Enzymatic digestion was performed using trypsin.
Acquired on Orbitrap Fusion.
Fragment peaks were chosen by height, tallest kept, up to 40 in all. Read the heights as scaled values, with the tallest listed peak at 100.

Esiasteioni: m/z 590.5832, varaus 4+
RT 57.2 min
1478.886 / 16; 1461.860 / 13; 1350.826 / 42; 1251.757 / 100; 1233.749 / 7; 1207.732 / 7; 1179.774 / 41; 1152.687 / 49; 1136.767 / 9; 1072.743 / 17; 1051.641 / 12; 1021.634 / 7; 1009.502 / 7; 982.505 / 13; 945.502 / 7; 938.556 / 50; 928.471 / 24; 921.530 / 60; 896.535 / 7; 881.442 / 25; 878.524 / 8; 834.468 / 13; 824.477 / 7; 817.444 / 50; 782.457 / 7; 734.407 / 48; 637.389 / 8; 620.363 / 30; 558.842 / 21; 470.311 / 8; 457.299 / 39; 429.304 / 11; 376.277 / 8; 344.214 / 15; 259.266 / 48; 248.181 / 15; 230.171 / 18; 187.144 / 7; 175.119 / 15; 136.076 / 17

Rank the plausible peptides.
(+229.16)-NIYNM(+15.99)QVVTIPTNRPVVR
Confidence: 99%

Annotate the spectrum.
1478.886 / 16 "y13"; 1461.860 / 13 "y13-NH3"; 1350.826 / 42 "y12"; 1251.757 / 100 "y11"; 1233.749 / 7 "y11-H2O"; 1207.732 / 7 "n/a"; 1179.774 / 41 "n/a"; 1152.687 / 49 "y10"; 1136.767 / 9 "n/a"; 1072.743 / 17 "n/a"; 1051.641 / 12 "y9"; 1021.634 / 7 "n/a"; 1009.502 / 7 "b6"; 982.505 / 13 "n/a"; 945.502 / 7 "b6-CH4SO"; 938.556 / 50 "y8"; 928.471 / 24 "n/a"; 921.530 / 60 "y8-NH3"; 896.535 / 7 "n/a"; 881.442 / 25 "b5"; 878.524 / 8 "n/a"; 834.468 / 13 "n/a"; 824.477 / 7 "y7-NH3"; 817.444 / 50 "b5-CH4SO"; 782.457 / 7 "n/a"; 734.407 / 48 "b4"; 637.389 / 8 "n/a"; 620.363 / 30 "b3"; 558.842 / 21 "n/a"; 470.311 / 8 "y4"; 457.299 / 39 "b2"; 429.304 / 11 "a2"; 376.277 / 8 "n/a"; 344.214 / 15 "b1"; 259.266 / 48 "n/a"; 248.181 / 15 "n/a"; 230.171 / 18 "cleaved tag"; 187.144 / 7 "n/a"; 175.119 / 15 "y1"; 136.076 / 17 "imm Y"

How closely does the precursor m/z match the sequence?
By calculation the m/z is 590.5834, which means an error of -0.3 ppm.

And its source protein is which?
Protein translocase subunit SecA (secA, P28366), residues 383 to 400.